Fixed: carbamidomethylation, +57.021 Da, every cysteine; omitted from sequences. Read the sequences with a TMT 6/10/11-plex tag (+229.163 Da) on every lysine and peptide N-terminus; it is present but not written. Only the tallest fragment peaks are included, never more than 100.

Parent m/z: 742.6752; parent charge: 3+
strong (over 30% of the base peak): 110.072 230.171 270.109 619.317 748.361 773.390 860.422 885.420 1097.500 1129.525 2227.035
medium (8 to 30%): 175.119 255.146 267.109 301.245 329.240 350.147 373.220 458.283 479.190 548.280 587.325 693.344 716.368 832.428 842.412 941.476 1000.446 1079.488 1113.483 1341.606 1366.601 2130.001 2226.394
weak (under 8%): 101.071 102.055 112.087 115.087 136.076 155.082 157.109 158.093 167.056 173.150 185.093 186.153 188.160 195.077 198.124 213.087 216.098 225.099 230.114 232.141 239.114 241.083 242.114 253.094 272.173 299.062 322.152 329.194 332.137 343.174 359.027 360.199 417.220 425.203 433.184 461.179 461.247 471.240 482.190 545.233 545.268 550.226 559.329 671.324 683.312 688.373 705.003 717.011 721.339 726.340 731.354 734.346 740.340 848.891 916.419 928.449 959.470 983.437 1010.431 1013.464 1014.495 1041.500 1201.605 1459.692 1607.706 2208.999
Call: VEEEGSPGDPDHEASTQGR (confidence 99%)
Modifications: only the fixed ones
Elemental formula: C87[13C]4H141N26[15N]O38
Calculated mass: 2225.0035 Da
Precursor mass error: +0.1 ppm
Bonds covered: 17 of 18
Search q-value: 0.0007
Protein match: Opioid growth factor receptor (OGFR, Q9NZT2)
Location: 310-328
Taxon: Homo sapiens
Peaks accounted for: 101.071: Imm-Q, 102.055: Imm-E, 110.072: Imm-H, 112.087: Imm-R-NH3, 155.082: int. PG, 157.109: y1-H2O, 158.093: y1-NH3, 175.119: y1, 185.093: int. SP, 213.087: int. DP, 225.099: int. DH-CO, 230.114: int. TQ, 230.171: intact tag, 232.141: y2, 239.114: int. HE-CO, 242.114: int. GSP, 253.094: int. DH, 267.109: int. HE, 270.109: int. PGD, 301.245: a1, 329.240: b1, 343.174: y3-NH3, 350.147: int. PDH, 360.199: y3, 458.283: b2, 461.247: y4, 479.190: int. PDHE, 482.190: int. PGDPD, 548.280: y5, 550.226: int. PDHEA, 559.329: a3, 587.325: b3, 619.317: y6, 688.373: a4, 716.368: b4, 748.361: y7, 773.390: b5, 832.428: a6, 842.412: b6-H2O, 860.422: b6, 885.420: y8, 1000.446: y9, 1014.495: b8, 1079.488: y10-H2O, 1097.500: y10, 1129.525: b9, 1341.606: b11, 1366.601: y13, 1607.706: b13

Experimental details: Derived from Homo sapiens. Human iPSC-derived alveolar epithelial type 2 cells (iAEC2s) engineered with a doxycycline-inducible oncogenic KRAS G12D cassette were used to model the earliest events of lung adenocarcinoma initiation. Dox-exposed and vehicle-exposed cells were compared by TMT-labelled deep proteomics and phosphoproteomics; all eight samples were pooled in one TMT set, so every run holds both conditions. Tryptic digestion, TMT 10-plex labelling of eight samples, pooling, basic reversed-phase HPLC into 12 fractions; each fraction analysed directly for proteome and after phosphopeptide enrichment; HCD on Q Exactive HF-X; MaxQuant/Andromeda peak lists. Sample details: strain: iPSC line with NKX2-1 GFP and SFTPC tdTomato reporters; material: iPSC-derived alveolar epithelial type 2 cells; genotype: doxycycline-inducible KRAS G12D in AAVS1; extract: whole proteome; tmt mix: doxycycline vs vehicle. The protease here was trypsin. Data were collected on Q Exactive HF-X. Processing: isotope clusters collapsed and converted to charge 1; other peaks left as measured.